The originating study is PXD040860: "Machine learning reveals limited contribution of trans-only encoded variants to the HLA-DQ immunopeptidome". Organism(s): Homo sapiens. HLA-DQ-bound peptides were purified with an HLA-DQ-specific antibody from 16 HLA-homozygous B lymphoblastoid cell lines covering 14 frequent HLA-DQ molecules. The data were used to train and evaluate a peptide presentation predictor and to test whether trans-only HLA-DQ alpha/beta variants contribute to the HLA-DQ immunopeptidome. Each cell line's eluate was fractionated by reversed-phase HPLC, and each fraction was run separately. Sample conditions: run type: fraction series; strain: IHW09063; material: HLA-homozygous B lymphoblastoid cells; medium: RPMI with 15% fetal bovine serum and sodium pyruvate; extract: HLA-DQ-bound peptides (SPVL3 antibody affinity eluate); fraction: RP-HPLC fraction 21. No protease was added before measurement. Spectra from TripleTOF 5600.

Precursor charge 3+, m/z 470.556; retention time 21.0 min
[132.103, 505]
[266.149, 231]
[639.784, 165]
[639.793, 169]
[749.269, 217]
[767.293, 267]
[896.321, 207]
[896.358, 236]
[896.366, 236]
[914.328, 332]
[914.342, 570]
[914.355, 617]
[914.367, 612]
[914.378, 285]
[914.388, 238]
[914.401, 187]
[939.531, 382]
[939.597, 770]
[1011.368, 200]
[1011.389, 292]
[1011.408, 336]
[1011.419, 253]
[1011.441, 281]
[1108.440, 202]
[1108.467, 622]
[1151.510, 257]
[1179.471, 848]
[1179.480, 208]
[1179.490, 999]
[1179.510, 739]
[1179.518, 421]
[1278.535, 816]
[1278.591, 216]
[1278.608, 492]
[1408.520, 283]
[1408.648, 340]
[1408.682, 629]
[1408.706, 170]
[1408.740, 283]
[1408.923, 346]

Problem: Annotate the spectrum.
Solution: 132.103 [y1 +L], 914.401 [y9], 914.342 [b8], 1011.408 [b9 +P], 1108.440 [b10 +P], 1179.490 [b11 +A], 1278.535 [b12 +V], 639.784 [b12²⁺], 896.321 [b8-H2O], 266.149 [internal PPA]

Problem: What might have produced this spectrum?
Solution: FPNHACEDPPAVL
Probability correct: 0.99
Close rivals: none

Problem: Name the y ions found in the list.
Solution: y1 and y9.

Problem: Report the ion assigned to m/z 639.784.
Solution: m/z: 639.784 | Ion: b12²⁺ | Description: the first 12 residues (FPNHACEDPPAV), charge 2+